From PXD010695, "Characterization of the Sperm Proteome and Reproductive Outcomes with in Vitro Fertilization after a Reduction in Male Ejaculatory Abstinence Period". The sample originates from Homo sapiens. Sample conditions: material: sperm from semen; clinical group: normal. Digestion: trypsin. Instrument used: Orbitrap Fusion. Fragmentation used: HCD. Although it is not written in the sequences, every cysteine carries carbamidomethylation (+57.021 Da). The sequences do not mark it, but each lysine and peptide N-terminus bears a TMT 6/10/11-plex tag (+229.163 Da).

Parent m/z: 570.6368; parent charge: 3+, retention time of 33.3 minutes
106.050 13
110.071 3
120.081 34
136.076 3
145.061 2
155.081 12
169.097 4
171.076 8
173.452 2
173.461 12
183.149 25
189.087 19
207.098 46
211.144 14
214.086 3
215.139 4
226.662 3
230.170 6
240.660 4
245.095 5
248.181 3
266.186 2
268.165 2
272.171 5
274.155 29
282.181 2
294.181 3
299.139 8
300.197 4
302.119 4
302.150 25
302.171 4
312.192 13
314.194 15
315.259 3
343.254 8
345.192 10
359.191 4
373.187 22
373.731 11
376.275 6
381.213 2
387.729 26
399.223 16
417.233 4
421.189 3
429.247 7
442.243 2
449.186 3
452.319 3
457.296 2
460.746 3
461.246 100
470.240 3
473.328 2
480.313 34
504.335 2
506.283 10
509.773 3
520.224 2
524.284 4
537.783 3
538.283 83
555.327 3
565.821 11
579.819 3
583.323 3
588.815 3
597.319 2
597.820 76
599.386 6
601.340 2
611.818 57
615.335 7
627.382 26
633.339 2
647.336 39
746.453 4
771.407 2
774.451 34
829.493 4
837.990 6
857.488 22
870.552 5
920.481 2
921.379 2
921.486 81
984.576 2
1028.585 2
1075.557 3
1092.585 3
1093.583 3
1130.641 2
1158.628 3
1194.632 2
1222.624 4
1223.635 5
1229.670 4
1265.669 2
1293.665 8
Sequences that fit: {"LHFFM(+15.99)PGFAPLTS": "confident"}
Monoisotopic mass: 1708.8850 Da
Precursor mass error: +2.1 ppm
Explained intensity: 75%
Backbone bonds with an ion: 11 of 12
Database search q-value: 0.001
Measured neutral mass: 1708.889 Da
Order taken from the database: P10-L11
Identified fragments: 106.050 (y1) | 207.098 (y2) | 417.233 (y4) | 343.254 (b1) | 480.313 (b2) | 240.660 (b2²⁺) | 627.382 (b3) | 314.194 (b3²⁺) | 774.451 (b4) | 387.729 (b4²⁺) | 921.486 (b5) | 461.246 (b5²⁺) | 509.773 (b6²⁺) | 1075.557 (b7) | 538.283 (b7²⁺) | 1222.624 (b8) | 611.818 (b8²⁺) | 1293.665 (b9) | 647.336 (b9²⁺) | 189.087 (y2-H2O) | 302.171 (y3-H2O) | 399.223 (y4-H2O) | 771.407 (y8-H2O) | 857.488 (b5-CH4SO) | 1158.628 (b8-CH4SO) | 1229.670 (b9-CH4SO) | 315.259 (a1) | 452.319 (a2) | 599.386 (a3) | 746.453 (a4) | 1194.632 (a8) | 1265.669 (a9) | 155.081 (int PG) | 169.097 (int AP) | 183.149 (int PL-CO) | 211.144 (int PL) | 215.139 (int LT) | 245.095 (int M(+15.99)P) | 282.181 (int APL) | 294.181 (int PLT-H2O) | 302.119 (int M(+15.99)PG) | 302.150 (int PGF) | 312.192 (int PLT) | 373.187 (int PGFA) | 429.247 (int FAPL) | 449.186 (int FM(+15.99)PG) | 470.240 (int PGFAP) | 583.323 (int PGFAPL) | 110.071 (H immonium) | 120.081 (F immonium) | 230.170 (tag ion) | 1223.635 (b8 13C)